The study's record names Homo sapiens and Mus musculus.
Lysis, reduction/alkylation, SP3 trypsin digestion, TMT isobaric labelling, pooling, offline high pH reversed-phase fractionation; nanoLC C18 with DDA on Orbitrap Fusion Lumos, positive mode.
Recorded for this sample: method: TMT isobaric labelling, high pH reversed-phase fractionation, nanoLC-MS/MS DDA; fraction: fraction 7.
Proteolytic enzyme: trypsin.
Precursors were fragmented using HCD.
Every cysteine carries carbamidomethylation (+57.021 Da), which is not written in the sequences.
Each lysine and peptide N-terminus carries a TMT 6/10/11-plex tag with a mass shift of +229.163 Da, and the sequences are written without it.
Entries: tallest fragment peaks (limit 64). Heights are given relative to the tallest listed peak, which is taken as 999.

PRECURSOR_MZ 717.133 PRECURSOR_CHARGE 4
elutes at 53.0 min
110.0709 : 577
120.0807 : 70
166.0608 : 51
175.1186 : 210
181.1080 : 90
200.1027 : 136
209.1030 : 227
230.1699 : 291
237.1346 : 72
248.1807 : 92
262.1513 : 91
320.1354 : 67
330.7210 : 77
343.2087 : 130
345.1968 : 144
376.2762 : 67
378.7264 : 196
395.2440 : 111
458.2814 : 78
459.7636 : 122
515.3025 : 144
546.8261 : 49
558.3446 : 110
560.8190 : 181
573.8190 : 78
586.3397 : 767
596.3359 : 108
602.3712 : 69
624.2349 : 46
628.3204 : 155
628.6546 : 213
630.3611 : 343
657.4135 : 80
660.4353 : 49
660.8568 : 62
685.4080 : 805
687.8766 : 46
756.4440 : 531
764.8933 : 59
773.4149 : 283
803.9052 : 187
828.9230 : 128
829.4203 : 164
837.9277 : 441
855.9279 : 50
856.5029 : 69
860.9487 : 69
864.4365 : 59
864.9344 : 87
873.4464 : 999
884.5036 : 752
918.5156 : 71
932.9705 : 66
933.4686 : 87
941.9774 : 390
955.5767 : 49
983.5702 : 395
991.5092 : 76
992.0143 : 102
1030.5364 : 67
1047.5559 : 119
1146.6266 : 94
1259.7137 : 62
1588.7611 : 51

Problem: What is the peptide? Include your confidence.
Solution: DLGAVAQVHAENGDIVEEEQKR
Conf.: 99%

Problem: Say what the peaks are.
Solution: 175.1186 y1; 660.4353 y3; 330.7210 y3^2; 395.2440 y4^2; 918.5156 y5; 459.7636 y5^2; 1047.5559 y6; 1146.6266 y7; 573.8190 y7^2; 1259.7137 y8; 630.3611 y8^2; 687.8766 y9^2; 837.9277 y12^2; 873.4464 y13^2; 941.9774 y14^2; 628.3204 y14^3; 991.5092 y15^2; 345.1968 b1; 458.2814 b2; 515.3025 b3; 586.3397 b4; 685.4080 b5; 756.4440 b6; 884.5036 b7; 983.5702 b8; 560.8190 b9^2; 596.3359 b10^2; 660.8568 b11^2; 803.9052 b14^2; 1030.5364 y6-NH3; 764.8933 y11-NH3^2; 828.9230 y12-H2O^2; 829.4203 y12-NH3^2; 864.4365 y13-H2O^2; 864.9344 y13-NH3^2; 932.9705 y14-H2O^2; 933.4686 y14-NH3^2; 558.3446 a4; 657.4135 a5; 856.5029 a7; 955.5767 a8; 181.1080 int(HA-CO); 200.1027 int(AQ); 209.1030 int(HA); 237.1346 int(VH); 110.0709 immonium H; 230.1699 intact tag; 628.6546 y14^3 M+1; 992.0143 y15^2 M+1

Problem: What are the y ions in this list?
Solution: y1, y3, y4, y5, y6, y7, y8, y9, y12, y13, y14 and y15.

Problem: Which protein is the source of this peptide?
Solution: Dihydropyrimidinase-related protein 4 (Dpysl4, O35098, Mus musculus), residues 190 to 211.